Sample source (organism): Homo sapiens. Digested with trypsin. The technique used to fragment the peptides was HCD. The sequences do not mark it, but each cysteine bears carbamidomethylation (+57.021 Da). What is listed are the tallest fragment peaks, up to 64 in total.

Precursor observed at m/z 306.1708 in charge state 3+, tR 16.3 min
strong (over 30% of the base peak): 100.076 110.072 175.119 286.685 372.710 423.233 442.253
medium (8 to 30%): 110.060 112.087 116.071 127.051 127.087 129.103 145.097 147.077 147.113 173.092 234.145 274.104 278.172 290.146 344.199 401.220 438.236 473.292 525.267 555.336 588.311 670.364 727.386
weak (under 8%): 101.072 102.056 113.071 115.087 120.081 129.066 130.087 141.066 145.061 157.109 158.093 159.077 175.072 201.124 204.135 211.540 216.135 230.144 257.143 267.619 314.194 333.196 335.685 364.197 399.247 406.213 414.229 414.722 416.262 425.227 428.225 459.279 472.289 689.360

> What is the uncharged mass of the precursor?
915.491 Da, the result of (m/z minus 1.00728) times 3.

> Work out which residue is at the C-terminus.
R, that is, arginine.

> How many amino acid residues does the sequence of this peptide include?
8 amino acid residues.

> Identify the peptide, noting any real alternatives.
{"ATGDLQRR": "99%"}

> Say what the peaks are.
- imm Q, 101.072
- imm R-17, 112.087
- int(TG-18), 141.066
- a_2, 145.097
- y_1-18, 157.109
- y_1-17, 158.093
- int(TG), 159.077
- b_2, 173.092
- y_1, 175.119
- y_3^2+, 230.144
- int(TGD), 274.104
- y_4-17^2+, 278.172
- y_4^2+, 286.685
- y_2-17, 314.194
- y_5-17^2+, 335.685
- y_5^2+, 344.199
- y_6-17^2+, 364.197
- y_6^2+, 372.710
- y_7-18^2+, 414.229
- y_7-17^2+, 414.722
- y_7^2+, 423.233
- y_3-17, 442.253
- y_3, 459.279
- y_4-17, 555.336
- y_5-17, 670.364
- y_6-17, 727.386

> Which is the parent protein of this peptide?
Envoplakin (EVPL, Q92817), residues 391 to 398.

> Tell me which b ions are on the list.
b2.

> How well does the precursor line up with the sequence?
Calc. m/z 306.1702, error +2.1 ppm.

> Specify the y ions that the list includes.
y1, y3, y4, y5, y6 and y7.